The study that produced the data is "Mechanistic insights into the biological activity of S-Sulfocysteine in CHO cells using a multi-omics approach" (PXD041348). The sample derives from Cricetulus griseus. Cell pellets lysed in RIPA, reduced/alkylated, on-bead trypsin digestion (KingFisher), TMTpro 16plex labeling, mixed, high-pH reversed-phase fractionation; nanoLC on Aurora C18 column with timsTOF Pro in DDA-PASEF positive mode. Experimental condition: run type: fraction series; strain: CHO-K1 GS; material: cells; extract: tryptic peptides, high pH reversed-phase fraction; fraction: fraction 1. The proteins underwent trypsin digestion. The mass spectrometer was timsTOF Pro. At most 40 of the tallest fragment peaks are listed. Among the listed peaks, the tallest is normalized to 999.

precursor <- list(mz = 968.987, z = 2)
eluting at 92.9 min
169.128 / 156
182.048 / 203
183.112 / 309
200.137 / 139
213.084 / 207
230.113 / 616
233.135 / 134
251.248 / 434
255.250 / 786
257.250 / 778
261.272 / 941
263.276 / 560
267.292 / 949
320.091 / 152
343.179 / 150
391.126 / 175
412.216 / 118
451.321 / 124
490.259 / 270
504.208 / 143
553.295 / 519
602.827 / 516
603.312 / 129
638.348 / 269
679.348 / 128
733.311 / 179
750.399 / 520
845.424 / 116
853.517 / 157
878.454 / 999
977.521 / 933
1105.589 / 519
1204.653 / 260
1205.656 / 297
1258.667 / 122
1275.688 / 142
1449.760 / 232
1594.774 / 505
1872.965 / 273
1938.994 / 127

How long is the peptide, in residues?
It has 16 residues.

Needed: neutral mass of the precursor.
1935.959 Da; that is (m/z − 1.00728) times 2.

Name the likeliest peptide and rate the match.
[+304.2071]-ESTGAQVQVAGDM[+15.9949]LPN (0.99)

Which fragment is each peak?
- 213.084: y2-NH3
- 230.113: y2
- 320.091: internal GDM[+15.9949]
- 391.126: internal AGDM[+15.9949]
- 679.348: b4
- 733.311: y7
- 750.399: b5
- 878.454: b6
- 977.521: b7
- 1105.589: b8
- 1204.653: b9
- 1205.656: b9 iso1
- 1258.667: b10-NH3
- 1275.688: b10
- 1594.774: b13

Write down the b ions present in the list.
b4, b5, b6, b7, b8, b9, b10 and b13.

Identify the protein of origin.
Poly(RC)-binding protein 2 isoform X1 (Pcbp2, A0A9J7GRG9), residues 125 to 140 (other genes whose proteins hold it: 9).

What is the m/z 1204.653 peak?
mz=1204.653; ion=b9; description=the first 9 residues (ESTGAQVQV), charge 1+

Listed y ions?
y2 and y7.